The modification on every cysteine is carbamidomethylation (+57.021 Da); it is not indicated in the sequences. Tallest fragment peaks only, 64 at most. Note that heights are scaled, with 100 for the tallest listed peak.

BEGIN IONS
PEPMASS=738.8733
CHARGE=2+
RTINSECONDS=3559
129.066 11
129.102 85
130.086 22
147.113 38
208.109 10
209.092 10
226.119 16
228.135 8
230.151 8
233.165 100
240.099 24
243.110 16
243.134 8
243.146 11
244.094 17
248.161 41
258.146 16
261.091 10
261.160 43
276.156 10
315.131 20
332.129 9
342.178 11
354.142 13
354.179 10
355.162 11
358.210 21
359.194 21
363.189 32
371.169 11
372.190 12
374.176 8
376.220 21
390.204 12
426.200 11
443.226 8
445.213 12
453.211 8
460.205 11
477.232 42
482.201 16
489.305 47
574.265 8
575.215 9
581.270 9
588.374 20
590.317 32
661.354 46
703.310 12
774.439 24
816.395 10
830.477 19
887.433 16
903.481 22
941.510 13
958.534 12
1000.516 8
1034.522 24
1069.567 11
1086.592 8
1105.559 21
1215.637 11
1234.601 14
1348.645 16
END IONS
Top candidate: KNEAMEIALNSEK (prob. 99%)
Monoisotopic mass: 1475.7290 Da
Precursor error: +2.1 ppm
Matched intensity: 55%
Cleavages seen: 12 of 12
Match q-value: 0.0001
From protein: Putative adenylate-forming enzyme (paaK, D5RCS8)
Position in protein: 85-97
Taxon: Fusobacterium nucleatum
Neutral mass: 1475.732 Da
Annotation: y1+ (147.113), y2+ (276.156), y3+ (363.189), y4+ (477.232), y5+ (590.317), y6+ (661.354), y7+ (774.439), y8+ (903.481), y9+ (1034.522), y10+ (1105.559), y11+ (1234.601), y12+ (1348.645), b2+ (243.146), b3+ (372.190), b4+ (443.226), b5+ (574.265), b6+ (703.310), b7+ (816.395), b8+ (887.433), b9+ (1000.516), y1-H2O+ (129.102), y1-NH3+ (130.086), y2-H2O+ (258.146), y4-NH3+ (460.205), b2-NH3+ (226.119), b3-H2O+ (354.179), b3-NH3+ (355.162), b4-NH3+ (426.200), LN internal (228.135), EI internal (243.134), NE internal (244.094), ME internal (261.091), NEA internal (315.131), EAM internal (332.129), MEI internal (374.176), AMEI internal (445.213)
Probably co-isolated: FLEQQNQVLQTK (2+), giving y2+ (248.161), b2+ (261.160), y3+ (376.220), b3+ (390.204), y4+ (489.305), y5+ (588.374), y7+ (830.477), y8+ (958.534), y9+ (1086.592), y10+ (1215.637)

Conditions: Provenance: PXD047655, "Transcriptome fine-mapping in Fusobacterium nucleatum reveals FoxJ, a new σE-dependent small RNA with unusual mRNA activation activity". Origin (species): Fusobacterium nucleatum subsp. nucleatum ATCC 23726. The sample: strain: ATCC 23726; material: cells; genome: NZ_CP028109.1. The enzyme used for digestion was trypsin. Setup: Orbitrap Fusion, HCD.